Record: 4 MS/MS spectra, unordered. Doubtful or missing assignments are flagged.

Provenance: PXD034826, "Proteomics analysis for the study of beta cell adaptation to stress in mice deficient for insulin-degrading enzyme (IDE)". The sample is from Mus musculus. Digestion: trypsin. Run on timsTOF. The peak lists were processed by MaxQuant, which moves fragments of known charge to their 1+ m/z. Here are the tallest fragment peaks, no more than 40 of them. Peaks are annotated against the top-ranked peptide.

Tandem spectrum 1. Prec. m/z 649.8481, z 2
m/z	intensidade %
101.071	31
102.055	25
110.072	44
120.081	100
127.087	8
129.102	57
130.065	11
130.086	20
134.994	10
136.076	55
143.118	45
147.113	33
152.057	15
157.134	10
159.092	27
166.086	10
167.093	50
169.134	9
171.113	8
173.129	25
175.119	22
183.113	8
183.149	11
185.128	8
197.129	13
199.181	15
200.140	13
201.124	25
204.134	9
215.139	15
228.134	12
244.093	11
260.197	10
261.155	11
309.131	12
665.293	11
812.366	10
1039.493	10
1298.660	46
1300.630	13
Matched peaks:
Q immonium 101.071
H immonium 110.072
F immonium 120.081
y1-18 129.102
y1-17 130.086
y1 147.113
a1 167.093
y2 260.197
b2 309.131
b5 665.293
b6 812.366
b8 1039.493
Top hit: [Carbamidomethyl]-HNLQDFINIK
Match probability: 50%
Alternatives: H[Carbamidomethyl]NLQDFINIK, 20%
Localization is not certain.

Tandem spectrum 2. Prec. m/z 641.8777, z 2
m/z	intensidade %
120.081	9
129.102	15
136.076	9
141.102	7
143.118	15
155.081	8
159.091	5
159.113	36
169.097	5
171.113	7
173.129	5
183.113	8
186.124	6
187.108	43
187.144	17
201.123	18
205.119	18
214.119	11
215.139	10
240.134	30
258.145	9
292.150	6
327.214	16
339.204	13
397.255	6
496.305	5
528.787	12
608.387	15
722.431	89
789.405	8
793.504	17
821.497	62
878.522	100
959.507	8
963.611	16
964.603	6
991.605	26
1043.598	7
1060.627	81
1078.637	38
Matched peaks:
int(PA-28) 141.102
a2 143.118
int(PA) 169.097
b2 171.113
int(LS-28) 173.129
int(LS-18) 183.113
int(NV-28) 186.124
y2-18 187.108
int(LS) 201.123
y2 205.119
int(NV) 214.119
int(GLS-18) 240.134
int(GLS) 258.145
y3 292.150
b3 327.214
b10^2 496.305
b6 608.387
b7 722.431
a8 793.504
b8 821.497
b9 878.522
a10 963.611
b10 991.605
b11-18 1060.627
b11 1078.637
Top hit: GIRPAINVGLSVS
Match probability: 99%
Alternatives: none
Modifications: none
Intensity explained: 79%
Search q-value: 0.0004

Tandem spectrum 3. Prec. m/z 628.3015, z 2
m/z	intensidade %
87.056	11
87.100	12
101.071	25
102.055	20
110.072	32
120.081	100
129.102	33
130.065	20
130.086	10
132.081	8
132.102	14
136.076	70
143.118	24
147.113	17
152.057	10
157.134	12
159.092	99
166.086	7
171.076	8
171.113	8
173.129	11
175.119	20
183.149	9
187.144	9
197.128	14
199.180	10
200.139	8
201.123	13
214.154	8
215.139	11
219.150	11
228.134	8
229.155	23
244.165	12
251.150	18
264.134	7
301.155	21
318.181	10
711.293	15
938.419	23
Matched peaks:
N immonium 87.056
E immonium 102.055
H immonium 110.072
y1 132.102
W immonium 159.092
b2 251.150
y2 318.181
b6 711.293
b8 938.419
Top hit: LHTDDELNWL
Match probability: 75%
Alternatives: none

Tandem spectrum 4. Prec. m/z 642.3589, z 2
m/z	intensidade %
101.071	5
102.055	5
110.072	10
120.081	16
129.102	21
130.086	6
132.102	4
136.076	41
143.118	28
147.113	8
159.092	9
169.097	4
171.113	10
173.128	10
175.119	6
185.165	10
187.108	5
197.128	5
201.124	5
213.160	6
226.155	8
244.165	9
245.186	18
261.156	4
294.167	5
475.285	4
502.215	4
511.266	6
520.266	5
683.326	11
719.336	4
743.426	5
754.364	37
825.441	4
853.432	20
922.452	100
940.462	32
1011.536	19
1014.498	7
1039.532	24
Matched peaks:
E immonium 102.055
H immonium 110.072
y1 132.102
Y immonium 136.076
int(AV-28) 143.118
int(VS-18) 169.097
int(AV) 171.113
int(VL-28) 185.165
int(VS) 187.108
int(VL) 213.160
y2 245.186
b2 294.167
b9-18^2 511.266
b4 520.266
b5 683.326
b6 754.364
a7 825.441
b7 853.432
b8-18 922.452
b8 940.462
a9 1011.536
b9 1039.532
Top hit: RHPEYAVSVLL
Match probability: 99%
Alternatives: none
Modifications: none
Intensity explained: 75%
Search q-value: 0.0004
Source protein: Albumin (ALB, P02769)